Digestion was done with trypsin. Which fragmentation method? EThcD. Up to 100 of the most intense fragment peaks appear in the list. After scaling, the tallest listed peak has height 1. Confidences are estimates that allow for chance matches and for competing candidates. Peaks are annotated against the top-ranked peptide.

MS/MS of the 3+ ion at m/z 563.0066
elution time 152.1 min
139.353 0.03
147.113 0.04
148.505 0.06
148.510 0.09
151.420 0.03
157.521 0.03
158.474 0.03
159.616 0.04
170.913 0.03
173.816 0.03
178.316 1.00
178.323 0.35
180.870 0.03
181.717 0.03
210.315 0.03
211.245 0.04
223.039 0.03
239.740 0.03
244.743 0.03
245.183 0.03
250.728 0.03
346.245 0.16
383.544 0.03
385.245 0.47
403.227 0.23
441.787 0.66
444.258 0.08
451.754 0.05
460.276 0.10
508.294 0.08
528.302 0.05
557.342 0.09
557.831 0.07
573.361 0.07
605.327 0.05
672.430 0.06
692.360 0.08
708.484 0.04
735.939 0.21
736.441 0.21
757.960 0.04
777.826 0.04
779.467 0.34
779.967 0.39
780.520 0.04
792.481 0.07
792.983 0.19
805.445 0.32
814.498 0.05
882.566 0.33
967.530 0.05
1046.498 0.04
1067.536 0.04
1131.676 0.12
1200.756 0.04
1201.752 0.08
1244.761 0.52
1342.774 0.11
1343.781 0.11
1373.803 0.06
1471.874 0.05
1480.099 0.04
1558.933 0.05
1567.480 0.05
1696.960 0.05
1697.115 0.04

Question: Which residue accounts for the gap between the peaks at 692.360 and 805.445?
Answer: A residue mass of 113.084, that of leucine or isoleucine (L/I), matches the observed gap of 113.085.

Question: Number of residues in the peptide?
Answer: Residue count: 15.

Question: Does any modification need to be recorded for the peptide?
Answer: No modification to report.

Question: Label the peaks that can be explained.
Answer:
- 147.11: y1
- 460.28: y4
- 573.36: y5
- 672.43: y6
- 882.57: y8
- 441.79: y8^2
- 444.26: z4
- 557.34: z5
- 1342.77: z12
- 735.94: z13^2
- 792.48: z14^2
- 692.36: b6
- 805.45: b7
- 403.23: b7^2
- 451.75: b8^2
- 508.29: b9^2
- 557.83: b10^2
- 346.25: c3
- 1131.68: c10
- 1244.76: c11
- 1373.80: c12
- 779.47: c14^2
- 1343.78: z12+H
- 1471.87: z13+H
- 736.44: z13^2 13C
- 779.97: c14^2 13C

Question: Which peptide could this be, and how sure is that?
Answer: SIKDTFLPLVIEALK
Conf.: near certain

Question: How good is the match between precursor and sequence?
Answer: Against the calculated m/z of 563.0062, the error is +0.7 ppm.

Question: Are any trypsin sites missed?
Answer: 1, namely after K3.

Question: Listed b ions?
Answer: b6, b7, b8, b9 and b10.